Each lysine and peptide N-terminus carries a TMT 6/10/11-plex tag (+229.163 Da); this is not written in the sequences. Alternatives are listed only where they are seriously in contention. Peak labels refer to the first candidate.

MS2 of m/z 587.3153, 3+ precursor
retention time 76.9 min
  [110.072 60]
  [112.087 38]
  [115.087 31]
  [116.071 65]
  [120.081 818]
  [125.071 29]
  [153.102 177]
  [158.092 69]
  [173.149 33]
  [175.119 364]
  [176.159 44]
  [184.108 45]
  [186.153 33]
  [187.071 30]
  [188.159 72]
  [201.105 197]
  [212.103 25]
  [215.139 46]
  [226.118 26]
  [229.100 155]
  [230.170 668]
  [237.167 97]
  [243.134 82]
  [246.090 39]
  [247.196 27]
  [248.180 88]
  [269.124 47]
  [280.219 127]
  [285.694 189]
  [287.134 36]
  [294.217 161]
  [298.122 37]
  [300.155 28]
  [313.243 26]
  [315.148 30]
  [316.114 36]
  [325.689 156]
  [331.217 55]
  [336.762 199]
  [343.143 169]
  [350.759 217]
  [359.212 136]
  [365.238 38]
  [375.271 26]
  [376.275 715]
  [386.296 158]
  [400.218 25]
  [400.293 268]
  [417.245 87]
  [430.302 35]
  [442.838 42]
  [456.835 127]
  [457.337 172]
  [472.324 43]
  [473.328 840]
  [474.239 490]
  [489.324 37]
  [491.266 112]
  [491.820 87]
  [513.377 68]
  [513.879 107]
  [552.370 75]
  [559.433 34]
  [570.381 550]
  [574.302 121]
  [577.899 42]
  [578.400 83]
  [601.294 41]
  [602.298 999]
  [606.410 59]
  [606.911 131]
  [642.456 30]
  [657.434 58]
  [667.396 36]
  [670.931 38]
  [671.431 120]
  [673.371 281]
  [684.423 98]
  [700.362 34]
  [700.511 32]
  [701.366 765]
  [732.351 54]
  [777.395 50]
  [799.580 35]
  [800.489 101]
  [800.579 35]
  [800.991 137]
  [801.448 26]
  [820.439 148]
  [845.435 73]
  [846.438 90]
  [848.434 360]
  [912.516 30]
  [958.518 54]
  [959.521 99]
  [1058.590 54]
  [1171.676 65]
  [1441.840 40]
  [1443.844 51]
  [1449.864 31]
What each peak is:
376.275: y1
473.328: y2
237.167: y2²⁺
570.381: y3
285.694: y3²⁺
684.423: y4
912.516: y6
359.212: b1
474.239: b2
602.298: b3
701.366: b4
848.434: b5
552.370: y3-H2O
667.396: y4-NH3
331.217: a1
574.302: a3
673.371: a4
820.439: a5
184.108: internal NP-CO
201.105: internal PM-CO
212.103: internal NP
229.100: internal PM
246.090: internal MN
343.143: internal PMN
120.081: F immonium
230.170: tag ion
Candidates:
1. EDQVFPMNPPK, 99%
Formula: C74[13C]8H128N16[15N]2O22S
Calculated monoisotopic mass: 1758.9380 Da
Precursor mass error: -7.9 ppm
Backbone bonds with an ion: 9 of 10
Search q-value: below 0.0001
Measured neutral mass: 1758.924 Da
Order not fixed by the main ion series: P6-M7
Probably co-isolated: KLVILEGELER (3+), giving y1 175.119, y3 417.245, b2 700.511, y6 732.351, b3 799.580, y7 845.435, y8 958.518

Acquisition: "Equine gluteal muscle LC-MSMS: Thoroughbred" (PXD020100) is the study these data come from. The sample under study is from Equus caballus. Conditions of this sample: strain: Thoroughbred; material: gluteus medius muscle; mixed groups: 5 RER-susceptible and 5 control horses in one TMT11 multiplex. Protease: trypsin. For these measurements the instrument was Q Exactive HF.